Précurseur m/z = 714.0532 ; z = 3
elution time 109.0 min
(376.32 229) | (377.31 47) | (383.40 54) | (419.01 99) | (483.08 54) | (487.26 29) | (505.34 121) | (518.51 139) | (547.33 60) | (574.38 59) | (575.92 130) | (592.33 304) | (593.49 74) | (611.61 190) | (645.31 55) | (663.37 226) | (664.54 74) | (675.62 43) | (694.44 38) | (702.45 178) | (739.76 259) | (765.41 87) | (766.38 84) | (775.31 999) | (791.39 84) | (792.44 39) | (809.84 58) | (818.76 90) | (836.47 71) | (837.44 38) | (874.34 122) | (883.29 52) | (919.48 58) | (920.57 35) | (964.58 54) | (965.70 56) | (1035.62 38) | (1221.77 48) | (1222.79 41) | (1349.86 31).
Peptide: [TMT6plex]-FAVFAAQADAQQASEK[TMT6plex] (0.99)
Precursor mass error: +0.5 ppm; Share of listed intensity explained: 84%; Cleavages seen: 13 of 15; Source protein: Highly reducing polyketide synthase sdnO (PAPYR_8743, A0ABQ8UFG9); Organism: Paratrimastix pyriformis; Observed mass: 2139.138 Da
Peak identities: 376.32 [y1], 419.01 [b6^2], 487.26 [y2-H2O], 505.34 [y2], 518.51 [b8^2], 547.33 [b3], 574.38 [y3-H2O], 575.92 [b9^2], 592.33 [y3], 593.49 [y3+i], 611.61 [b10^2], 645.31 [y4-H2O], 663.37 [y4], 664.54 [y4+i], 675.62 [b11^2], 694.44 [b4], 739.76 [b12^2], 765.41 [b5], 775.31 [b13^2], 791.39 [y5], 792.44 [y5+i], 818.76 [b14^2], 836.47 [b6], 837.44 [b6+i], 919.48 [y6], 920.57 [y6+i], 964.58 [b7], 1035.62 [b8], 1221.77 [b10], 1222.79 [b10+i]

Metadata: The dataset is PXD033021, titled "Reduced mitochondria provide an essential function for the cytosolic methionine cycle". Species of origin: Paratrimastix pyriformis. Experimental condition: material: cells; tmt channels: differential centrifugation subcellular fractions (LOPIT). Protease used: trypsin. The instrument in this experiment was Orbitrap Fusion; ions were fragmented by CID. Fragment tolerance: 0.5 m/z.